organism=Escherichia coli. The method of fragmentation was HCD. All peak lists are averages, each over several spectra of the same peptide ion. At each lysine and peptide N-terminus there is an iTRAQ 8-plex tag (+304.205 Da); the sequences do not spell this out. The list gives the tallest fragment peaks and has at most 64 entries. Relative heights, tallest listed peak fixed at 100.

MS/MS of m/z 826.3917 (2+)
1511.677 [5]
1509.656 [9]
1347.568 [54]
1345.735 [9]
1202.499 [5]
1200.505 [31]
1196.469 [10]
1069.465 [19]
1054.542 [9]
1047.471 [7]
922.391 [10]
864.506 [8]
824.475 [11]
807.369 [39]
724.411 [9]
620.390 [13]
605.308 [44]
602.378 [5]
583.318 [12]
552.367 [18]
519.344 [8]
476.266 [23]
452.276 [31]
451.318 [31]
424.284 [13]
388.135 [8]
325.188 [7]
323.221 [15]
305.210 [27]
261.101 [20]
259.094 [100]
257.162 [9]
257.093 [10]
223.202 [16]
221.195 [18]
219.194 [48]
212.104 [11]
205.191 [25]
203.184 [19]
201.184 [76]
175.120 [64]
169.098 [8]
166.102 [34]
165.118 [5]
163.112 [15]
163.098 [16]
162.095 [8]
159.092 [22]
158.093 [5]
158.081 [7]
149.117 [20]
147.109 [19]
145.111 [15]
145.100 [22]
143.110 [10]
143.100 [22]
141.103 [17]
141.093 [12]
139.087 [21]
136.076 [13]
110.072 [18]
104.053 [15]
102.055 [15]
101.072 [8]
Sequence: FMFDSDEAMVR (very strong)
PTMs: only the fixed ones
Formula: C65[13C]7H110N17[15N]O22S2
Calculated mass: 1650.7689 Da
Share of listed intensity explained: 29%
Backbone bonds with an ion: 7 of 10
Protein match: Chaperone protein ClpB (clpB, P63284)
Protein's organism: Escherichia coli
Order taken from the database: S5-D6, A8-V10
Annotated peaks: 175.12 [y1], 476.27 [y4], 605.31 [y5], 807.37 [y7], 922.39 [y8], 1069.47 [y9], 1200.51 [y10], 452.28 [b1], 583.32 [b2], 1047.47 [b6], 158.09 [y1-NH3], 257.16 [y2-NH3], 424.28 [a1], 102.06 [imm E], 104.05 [imm M], 305.21 [cleaved tag]